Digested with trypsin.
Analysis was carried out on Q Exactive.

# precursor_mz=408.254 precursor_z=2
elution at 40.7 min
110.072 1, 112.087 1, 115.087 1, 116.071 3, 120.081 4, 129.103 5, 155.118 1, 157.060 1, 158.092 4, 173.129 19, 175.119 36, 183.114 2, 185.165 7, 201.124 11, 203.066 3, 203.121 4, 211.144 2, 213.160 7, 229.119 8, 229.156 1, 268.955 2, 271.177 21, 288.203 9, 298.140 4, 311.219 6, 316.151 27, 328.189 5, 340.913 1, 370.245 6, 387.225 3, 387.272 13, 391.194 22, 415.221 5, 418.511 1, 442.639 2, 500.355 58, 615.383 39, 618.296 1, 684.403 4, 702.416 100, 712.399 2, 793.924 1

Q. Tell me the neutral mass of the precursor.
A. Neutral mass: 814.493 Da; formula: (m/z − 1.00728) × 2.

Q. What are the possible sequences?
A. ISDLVLR [near certain]

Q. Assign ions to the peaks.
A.
ion	m/z
immonium R-NH3	112.087
y1-NH3	158.092
a2	173.129
y1	175.119
b2-H2O	183.114
int. LV-CO	185.165
b2	201.124
int. SD	203.066
int. LV	213.160
int. DL	229.119
y2-NH3	271.177
y2	288.203
b3-H2O	298.140
b3	316.151
int. DLV	328.189
y3-NH3	370.245
y3	387.272
int. SDLV	415.221
y4	500.355
y5	615.383
y6-H2O	684.403
y6	702.416

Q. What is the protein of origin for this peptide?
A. Oxaloacetate decarboxylase alpha subunit (HMPREF9195_00923, A0AA87TF37, Treponema medium), residues 7 to 13.

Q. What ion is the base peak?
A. m/z 702.416, ion y6, the last 6 residues (SDLVLR), charge 1+.